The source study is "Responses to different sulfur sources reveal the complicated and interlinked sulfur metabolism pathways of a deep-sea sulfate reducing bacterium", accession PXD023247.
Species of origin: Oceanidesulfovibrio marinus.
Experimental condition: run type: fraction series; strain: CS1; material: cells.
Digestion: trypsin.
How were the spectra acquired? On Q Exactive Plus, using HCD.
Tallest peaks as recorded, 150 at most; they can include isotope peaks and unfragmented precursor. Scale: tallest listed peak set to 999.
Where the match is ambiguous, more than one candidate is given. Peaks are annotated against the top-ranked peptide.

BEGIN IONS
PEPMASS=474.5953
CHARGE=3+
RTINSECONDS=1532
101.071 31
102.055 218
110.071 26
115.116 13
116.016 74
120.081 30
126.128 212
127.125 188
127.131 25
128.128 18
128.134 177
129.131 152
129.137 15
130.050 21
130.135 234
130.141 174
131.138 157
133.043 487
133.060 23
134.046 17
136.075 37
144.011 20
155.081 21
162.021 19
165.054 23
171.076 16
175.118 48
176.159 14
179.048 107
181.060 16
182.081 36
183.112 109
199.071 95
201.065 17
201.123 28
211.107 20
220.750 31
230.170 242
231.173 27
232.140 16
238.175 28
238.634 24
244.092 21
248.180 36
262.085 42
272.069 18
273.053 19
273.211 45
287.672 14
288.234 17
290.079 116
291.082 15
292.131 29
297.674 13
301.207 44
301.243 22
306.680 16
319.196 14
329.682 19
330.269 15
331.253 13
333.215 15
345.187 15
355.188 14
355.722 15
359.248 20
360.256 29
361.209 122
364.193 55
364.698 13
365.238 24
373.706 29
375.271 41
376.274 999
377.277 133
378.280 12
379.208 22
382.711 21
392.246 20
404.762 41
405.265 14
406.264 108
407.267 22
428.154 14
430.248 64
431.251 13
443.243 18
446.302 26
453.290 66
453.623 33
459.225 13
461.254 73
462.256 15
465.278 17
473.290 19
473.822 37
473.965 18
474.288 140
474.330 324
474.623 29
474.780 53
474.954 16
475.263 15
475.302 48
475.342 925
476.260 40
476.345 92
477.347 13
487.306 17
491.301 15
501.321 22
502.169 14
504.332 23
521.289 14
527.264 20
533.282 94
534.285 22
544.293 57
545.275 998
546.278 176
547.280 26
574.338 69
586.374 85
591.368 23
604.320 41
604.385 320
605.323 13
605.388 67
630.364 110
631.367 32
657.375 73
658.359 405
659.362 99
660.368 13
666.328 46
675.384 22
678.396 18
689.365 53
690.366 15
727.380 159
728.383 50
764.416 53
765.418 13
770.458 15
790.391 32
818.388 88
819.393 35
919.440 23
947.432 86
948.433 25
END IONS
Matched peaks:
y1 376.274
y2++ 238.175
y3 604.385
y4 764.416
y4++ 382.711
b1 301.207
b2 430.248
b3 545.275
b4 658.359
b5 818.388
b6 947.432
y1-NH3 359.248
y3-H2O 586.374
y4-H2O++ 373.706
b3-H2O 527.264
a1 273.211
a4 630.364
a5 790.391
a6 919.440
C[+57.0215]E-CO internal 262.085
C[+57.0215]E-H2O internal 272.069
C[+57.0215]E internal 290.079
imm E 102.055
imm C(cam) 133.043
intact tag 230.170
reporter ion 126.128
reporter ion 127.125
reporter ion 127.131
reporter ion 128.128
reporter ion 128.134
reporter ion 129.131
reporter ion 129.137
reporter ion 130.135
reporter ion 130.141
reporter ion 131.138
imm C(cam) isotope 134.046
intact tag isotope 231.173
C[+57.0215]E internal isotope 291.082
y1 isotope 377.277
y1 2nd isotope 378.280
b2 isotope 431.251
b3 isotope 546.278
b3 2nd isotope 547.280
y3 isotope 605.388
a4 isotope 631.367
b4 isotope 659.362
b4 2nd isotope 660.368
y4 isotope 765.418
b5 isotope 819.393
b6 isotope 948.433
Assignment: [+229.1629]-AEDLC[+57.0215]EVK[+229.1629] (confidence 99%)
Calculated monoisotopic mass: 1420.7638 Da | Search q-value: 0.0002 | Protein match: Lactate utilization protein (DQK91_10510, A0A6P1ZIQ6) | Measured neutral mass: 1420.764 Da